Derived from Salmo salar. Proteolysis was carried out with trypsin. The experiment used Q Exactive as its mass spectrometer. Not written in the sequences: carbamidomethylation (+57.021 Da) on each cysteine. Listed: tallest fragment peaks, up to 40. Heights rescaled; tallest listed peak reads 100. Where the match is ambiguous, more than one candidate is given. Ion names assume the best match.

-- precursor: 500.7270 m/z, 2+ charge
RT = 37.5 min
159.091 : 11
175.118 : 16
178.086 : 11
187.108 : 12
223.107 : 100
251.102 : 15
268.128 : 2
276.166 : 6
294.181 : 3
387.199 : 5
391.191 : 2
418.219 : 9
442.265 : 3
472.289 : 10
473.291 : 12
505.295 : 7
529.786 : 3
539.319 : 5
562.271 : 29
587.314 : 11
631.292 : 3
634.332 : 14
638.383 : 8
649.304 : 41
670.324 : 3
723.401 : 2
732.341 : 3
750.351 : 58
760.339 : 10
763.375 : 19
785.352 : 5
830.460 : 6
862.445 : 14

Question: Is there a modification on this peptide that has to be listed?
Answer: Negative.

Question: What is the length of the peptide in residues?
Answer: It contains 9 residues.

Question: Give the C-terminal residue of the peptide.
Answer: Arginine, i.e. R.

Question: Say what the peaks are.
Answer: 223.11 -> a2, 750.35 -> y7, 649.30 -> y6, 562.27 -> y5, 175.12 -> y1, 251.10 -> b2, 159.09 -> immonium W, 418.22 -> y3, 732.34 -> y7-H2O, 631.29 -> y6-H2O

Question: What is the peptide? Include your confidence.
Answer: {"SYTSGSWGR": "99%"}
Apparently also in the isolation window: AKIEPVVEEMRAK/3 at m/z 500.61, with 442.27 -> b4, 539.32 -> b5, 634.33 -> y5, 638.38 -> b6, 763.38 -> y6, 862.45 -> y7